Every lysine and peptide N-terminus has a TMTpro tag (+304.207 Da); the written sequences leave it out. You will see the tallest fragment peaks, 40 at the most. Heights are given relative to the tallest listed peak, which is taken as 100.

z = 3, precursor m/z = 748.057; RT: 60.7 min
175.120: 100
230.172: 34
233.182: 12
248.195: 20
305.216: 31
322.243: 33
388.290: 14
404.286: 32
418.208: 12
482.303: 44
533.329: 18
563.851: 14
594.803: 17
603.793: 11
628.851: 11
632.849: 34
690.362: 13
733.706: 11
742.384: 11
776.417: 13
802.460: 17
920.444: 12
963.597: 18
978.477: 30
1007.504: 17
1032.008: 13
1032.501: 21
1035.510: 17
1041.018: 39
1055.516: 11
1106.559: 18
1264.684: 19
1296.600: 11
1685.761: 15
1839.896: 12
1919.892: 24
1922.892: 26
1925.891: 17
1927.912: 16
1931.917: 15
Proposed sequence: VENESDEGDKIQDR
Reliability: confident
Modified residues: only the fixed ones; Molecular formula: C80[13C]14H154N22[15N]4O36; Calculated mass: 2241.1370 Da; Matched intensity: 44%; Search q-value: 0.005; Protein: SWI/SNF complex subunit SMARCC1 (Smarcc1, P97496); Protein positions: 796-809; Observed mass: 2241.149 Da; Residues whose order the peaks leave open: N3-E4, E7-D9, K10-I11, Q12-D13
Assigned peaks: y1 (175.120) | cleaved tag (305.216) | b1 (404.286) | y3 (418.208) | y5++ (482.303) | b2 (533.329) | y8++ (632.849) | y9++ (690.362) | precursor-NH3+++ (742.384) | b4 (776.417) | y5 (963.597) | b6 (978.477) | y8 (1264.684)

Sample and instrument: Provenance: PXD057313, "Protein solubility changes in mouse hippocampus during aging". The material is from Mus musculus. Experimental condition: run type: fraction series; material: hippocampus; fraction: 11. Protease for the digest: trypsin. Run on Orbitrap Exploris 480, fragmented with HCD.